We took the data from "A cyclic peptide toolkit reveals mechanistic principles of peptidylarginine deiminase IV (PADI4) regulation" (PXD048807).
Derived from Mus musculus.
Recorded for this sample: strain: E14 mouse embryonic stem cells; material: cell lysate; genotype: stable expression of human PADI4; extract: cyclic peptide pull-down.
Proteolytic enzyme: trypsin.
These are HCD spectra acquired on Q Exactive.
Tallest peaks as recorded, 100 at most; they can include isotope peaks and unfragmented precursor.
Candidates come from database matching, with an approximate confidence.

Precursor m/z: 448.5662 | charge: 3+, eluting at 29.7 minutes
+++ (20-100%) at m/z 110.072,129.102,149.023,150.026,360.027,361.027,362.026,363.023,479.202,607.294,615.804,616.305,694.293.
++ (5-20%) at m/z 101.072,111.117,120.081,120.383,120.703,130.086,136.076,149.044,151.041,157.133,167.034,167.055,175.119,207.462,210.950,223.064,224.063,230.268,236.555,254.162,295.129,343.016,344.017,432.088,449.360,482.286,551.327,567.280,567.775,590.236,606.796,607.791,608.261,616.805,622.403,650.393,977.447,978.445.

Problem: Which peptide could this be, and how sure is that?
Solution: IPRPSVSQGC[+57.0215]SR 0.99

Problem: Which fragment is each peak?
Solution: imm(Q) = 101.072, y1 = 175.119, y5-H2O++ = 295.129, y4 = 479.202, b5 = 551.327, y10++ = 567.280, y5-NH3 = 590.236, y11-H2O++ = 606.796, y11-NH3++ = 607.294, y11-NH3++ isotope = 607.791, y11++ = 615.804, y11++ isotope = 616.305, y11++ 2nd isotope = 616.805, a6 = 622.403, b6 = 650.393, y6 = 694.293, y9 = 977.447, y9 isotope = 978.445

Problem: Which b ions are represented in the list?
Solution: b5 and b6.